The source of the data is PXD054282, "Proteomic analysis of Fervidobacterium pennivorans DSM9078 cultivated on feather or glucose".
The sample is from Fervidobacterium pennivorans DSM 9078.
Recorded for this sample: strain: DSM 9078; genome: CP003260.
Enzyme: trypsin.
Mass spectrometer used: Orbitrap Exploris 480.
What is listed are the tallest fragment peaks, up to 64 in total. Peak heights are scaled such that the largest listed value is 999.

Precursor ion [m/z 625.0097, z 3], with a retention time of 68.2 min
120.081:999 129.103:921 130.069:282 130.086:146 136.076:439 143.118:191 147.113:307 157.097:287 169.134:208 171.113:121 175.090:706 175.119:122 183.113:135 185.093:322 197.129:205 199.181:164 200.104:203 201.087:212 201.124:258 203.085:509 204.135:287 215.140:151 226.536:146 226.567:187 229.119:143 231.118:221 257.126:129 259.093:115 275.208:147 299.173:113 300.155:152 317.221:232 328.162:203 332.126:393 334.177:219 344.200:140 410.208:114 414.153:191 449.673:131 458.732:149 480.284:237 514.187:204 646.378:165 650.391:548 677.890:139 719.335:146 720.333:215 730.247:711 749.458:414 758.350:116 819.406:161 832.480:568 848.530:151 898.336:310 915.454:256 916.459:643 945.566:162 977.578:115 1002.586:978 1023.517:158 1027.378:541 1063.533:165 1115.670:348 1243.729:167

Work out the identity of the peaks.
147.11 is y1; 275.21 is y2; 646.38 is y5; 832.48 is y7; 945.57 is y8; 1002.59 is y9; 1115.67 is y10; 1243.73 is y11; 203.09 is b2; 332.13 is b3; 758.35 is b7; 129.10 is y1-H2O; 130.09 is y1-NH3; 677.89 is y12-NH3++; 175.09 is a2; 299.17 is int. VAQ; 300.16 is int. AEV; 328.16 is int. AQQ

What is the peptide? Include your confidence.
MAEVAQQIGISVEELKK (firm, 99%)

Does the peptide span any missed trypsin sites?
1 skipped, after K16.

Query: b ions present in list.
b2, b3 and b7.